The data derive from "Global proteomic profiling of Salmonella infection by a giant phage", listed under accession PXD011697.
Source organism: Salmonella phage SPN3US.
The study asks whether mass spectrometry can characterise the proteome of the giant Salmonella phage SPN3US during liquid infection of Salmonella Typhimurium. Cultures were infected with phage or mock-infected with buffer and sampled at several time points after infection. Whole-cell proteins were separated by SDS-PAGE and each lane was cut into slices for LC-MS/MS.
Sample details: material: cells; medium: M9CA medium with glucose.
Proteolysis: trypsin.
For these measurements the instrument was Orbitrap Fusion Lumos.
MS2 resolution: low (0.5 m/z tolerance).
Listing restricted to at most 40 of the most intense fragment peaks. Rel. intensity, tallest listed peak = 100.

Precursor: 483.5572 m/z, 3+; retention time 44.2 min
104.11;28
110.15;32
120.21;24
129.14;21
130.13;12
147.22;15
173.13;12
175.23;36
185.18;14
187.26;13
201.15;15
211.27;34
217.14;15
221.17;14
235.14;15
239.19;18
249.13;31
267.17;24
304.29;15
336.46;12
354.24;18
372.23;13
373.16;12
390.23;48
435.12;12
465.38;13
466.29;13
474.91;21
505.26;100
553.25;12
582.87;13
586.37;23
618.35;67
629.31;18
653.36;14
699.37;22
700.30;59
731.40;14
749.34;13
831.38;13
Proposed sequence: FSHEAGAMLDNTR - high, 99%
Mods: none
Formula: C60H93N19O21S
Calculated mass: 1447.6514 Da
Mass error: -1.1 ppm
Share of listed intensity explained: 53%
Cleavages seen: 9 of 12
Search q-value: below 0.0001
Precursor neutral mass: 1447.650 Da
Peak labels: 104.11 immonium M | 110.15 immonium H | 175.23 y1 | 217.14 b2-H2O | 235.14 b2 | 372.23 b3 | 390.23 y3 | 474.91 y9++ | 505.26 y4 | 618.35 y5 | 629.31 b6 | 700.30 b7 | 731.40 y6-H2O | 749.34 y6 | 831.38 b8